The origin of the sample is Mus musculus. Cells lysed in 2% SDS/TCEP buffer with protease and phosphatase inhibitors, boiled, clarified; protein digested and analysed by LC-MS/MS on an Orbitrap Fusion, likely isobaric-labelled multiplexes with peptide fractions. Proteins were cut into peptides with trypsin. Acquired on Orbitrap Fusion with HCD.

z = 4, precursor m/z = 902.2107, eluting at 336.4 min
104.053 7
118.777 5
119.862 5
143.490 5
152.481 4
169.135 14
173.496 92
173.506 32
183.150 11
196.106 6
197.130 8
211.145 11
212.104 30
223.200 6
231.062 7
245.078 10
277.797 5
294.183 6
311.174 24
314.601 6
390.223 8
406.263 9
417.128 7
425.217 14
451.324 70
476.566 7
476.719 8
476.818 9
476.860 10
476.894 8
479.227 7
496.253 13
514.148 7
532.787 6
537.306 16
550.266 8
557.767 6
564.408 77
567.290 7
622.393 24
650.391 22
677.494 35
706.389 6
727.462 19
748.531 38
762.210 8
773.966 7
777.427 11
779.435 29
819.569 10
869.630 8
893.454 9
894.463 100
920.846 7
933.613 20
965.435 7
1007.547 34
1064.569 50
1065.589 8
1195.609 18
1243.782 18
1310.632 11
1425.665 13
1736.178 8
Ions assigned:
451.324  y1 +K(tmtpro)
564.408  y2 +L
677.494  y3 +I
748.531  y4 +A
819.569  y5 +A
933.613  y6 +N
1243.782  y9 +PNV
622.393  y9(2+)
727.462  y11(2+) +PL
406.263  b1 +(tmtpro)-T
537.306  b2 +M
650.391  b3 +L
779.435  b4 +E
894.463  b5 +D
1007.547  b6 +L
1064.569  b7 +G
1195.609  b8 +M
1310.632  b9 +D
1425.665  b10 +D
169.135  int PV-CO
183.150  int PL-CO
197.130  int PV
211.145  int PL
212.104  int PN
231.062  int DD
245.078  int ED
294.183  int PVP
311.174  int PNV
417.128  int DDEG
425.217  int PNVN
496.253  int PNVNA
567.290  int PNVNAA
104.053  imm. M
Proposed peptides:
  (tmtpro)-TMLEDLGMDDEGDDDPVPLPNVNAAILK(tmtpro) (prob. 0.99)
Modified residues: a TMTpro tag on the N-terminus and a TMTpro tag on K28
Molecular formula: C143[13C]14H255N33[15N]4O54S2
Theoretical neutral mass: 3604.8138 Da
Mass error: -0.0 ppm
Bond coverage: 18 of 27
From protein: S-phase kinase-associated protein 1 (Skp1, Q9WTX5)
Residues: 29-56
Organism: Mus musculus
Residues whose order the peaks leave open: E11-V17, P18-L19, P20-V22